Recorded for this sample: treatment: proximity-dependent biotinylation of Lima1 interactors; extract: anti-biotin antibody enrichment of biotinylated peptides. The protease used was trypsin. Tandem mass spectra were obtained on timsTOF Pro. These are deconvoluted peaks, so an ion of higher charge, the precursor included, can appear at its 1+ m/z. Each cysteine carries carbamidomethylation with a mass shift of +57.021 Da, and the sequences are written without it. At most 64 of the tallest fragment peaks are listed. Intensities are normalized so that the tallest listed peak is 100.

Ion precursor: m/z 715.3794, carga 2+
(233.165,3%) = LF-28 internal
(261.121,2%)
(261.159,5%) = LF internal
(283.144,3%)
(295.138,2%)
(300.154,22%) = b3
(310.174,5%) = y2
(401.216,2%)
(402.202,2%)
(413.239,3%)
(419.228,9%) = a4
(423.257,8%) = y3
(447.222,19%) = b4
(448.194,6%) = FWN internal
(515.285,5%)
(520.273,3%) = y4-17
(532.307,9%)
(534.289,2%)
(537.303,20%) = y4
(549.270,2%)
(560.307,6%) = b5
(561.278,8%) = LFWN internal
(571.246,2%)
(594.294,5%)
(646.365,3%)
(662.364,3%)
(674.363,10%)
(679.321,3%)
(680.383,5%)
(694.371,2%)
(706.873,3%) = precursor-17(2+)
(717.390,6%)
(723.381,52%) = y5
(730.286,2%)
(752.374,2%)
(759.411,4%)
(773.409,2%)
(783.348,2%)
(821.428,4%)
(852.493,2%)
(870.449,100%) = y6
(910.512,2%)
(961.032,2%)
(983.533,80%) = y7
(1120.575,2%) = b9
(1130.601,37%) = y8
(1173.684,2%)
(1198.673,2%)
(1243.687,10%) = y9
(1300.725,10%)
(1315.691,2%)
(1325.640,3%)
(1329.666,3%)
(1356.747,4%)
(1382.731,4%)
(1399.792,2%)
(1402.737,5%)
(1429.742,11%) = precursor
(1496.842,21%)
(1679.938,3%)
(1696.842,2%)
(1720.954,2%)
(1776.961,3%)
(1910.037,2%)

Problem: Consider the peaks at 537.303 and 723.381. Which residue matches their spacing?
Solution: The step is 186.078; tryptophan (W) has residue mass 186.079 and matches it.

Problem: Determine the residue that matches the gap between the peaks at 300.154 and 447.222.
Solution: That is a gap of 147.068, so it matches phenylalanine (F) (residue mass 147.068).

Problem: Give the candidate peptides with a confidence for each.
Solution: GELFLFWNLYK (prob. 99%)

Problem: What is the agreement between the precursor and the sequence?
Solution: The expected m/z is 715.3794, making the error +0.1 ppm.

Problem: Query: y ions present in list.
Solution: y2, y3, y4, y5, y6, y7, y8 and y9.